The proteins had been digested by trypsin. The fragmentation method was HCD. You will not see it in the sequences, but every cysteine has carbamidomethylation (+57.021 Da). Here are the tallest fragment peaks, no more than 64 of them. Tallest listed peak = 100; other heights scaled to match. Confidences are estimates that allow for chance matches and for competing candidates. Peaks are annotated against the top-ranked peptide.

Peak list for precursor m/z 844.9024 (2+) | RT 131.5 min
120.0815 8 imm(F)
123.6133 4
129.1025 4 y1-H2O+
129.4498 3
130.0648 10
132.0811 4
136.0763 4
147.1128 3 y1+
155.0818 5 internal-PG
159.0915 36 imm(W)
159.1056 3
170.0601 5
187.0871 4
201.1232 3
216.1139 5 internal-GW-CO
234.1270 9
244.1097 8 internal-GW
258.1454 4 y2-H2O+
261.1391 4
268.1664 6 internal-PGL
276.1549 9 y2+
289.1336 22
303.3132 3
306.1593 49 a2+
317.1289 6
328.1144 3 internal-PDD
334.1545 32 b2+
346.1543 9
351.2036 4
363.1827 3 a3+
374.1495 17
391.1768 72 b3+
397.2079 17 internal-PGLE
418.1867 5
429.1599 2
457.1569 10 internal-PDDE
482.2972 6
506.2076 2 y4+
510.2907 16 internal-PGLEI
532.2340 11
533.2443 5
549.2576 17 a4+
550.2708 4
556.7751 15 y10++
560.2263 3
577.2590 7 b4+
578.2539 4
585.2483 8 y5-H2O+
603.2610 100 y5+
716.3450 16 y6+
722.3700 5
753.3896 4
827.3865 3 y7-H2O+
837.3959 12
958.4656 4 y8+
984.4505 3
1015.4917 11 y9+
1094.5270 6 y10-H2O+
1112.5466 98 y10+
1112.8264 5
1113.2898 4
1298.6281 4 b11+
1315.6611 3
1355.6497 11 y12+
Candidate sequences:
- WFGWPGLEIPDDEK (confidence 0.99)
Formula: C81H109N17O23 | Monoisotopic mass: 1687.7882 Da | Error: +1.2 ppm | Share of listed intensity explained: 76% | Bonds covered: 11 of 13 | Measured neutral mass: 1687.790 Da